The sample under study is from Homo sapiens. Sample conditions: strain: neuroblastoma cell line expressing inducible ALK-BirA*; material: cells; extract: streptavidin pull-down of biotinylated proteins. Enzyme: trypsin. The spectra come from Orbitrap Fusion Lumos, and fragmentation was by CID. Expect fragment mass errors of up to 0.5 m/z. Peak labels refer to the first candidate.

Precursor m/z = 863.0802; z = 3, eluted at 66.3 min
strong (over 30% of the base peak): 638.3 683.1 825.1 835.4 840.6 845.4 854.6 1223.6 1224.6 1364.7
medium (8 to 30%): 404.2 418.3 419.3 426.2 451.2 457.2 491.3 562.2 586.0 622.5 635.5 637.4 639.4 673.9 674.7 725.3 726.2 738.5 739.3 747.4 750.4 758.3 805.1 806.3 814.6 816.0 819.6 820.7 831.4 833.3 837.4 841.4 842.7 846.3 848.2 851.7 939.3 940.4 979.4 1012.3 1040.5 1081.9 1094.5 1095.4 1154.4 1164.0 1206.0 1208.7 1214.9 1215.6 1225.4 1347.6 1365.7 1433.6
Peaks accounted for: {"404.2": "b_1+", "491.3": "b_2+", "562.2": "y_4+", "638.3": "b_3+", "639.4": "b_3+ isotope", "683.1": "y_11++", "725.3": "y_5+", "747.4": "y_12++", "805.1": "y_13++", "816.0": "b_12-H2O++", "825.1": "b_12++", "939.3": "y_7+", "979.4": "b_6+", "1040.5": "y_8+", "1081.9": "b_16++", "1094.5": "b_7+", "1095.4": "b_7+ isotope", "1154.4": "y_9+", "1164.0": "b_17++", "1223.6": "b_8+", "1224.6": "b_8+ isotope", "1347.6": "y_11-NH3+", "1364.7": "y_11+", "1365.7": "y_11+ isotope", "1433.6": "b_10+"}
Possible identities:
1. [TMTpro]-VSFPEDDEPLNTVDYHYSR | 99%
Theoretical neutral mass: 2586.2199 Da | Intensity explained: 50% | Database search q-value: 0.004 | Protein: Semaphorin-6D (SEMA6D, Q8NFY4) | Organism: Homo sapiens | Measured neutral mass: 2586.219 Da | Peptide ends: one end was not made by the enzyme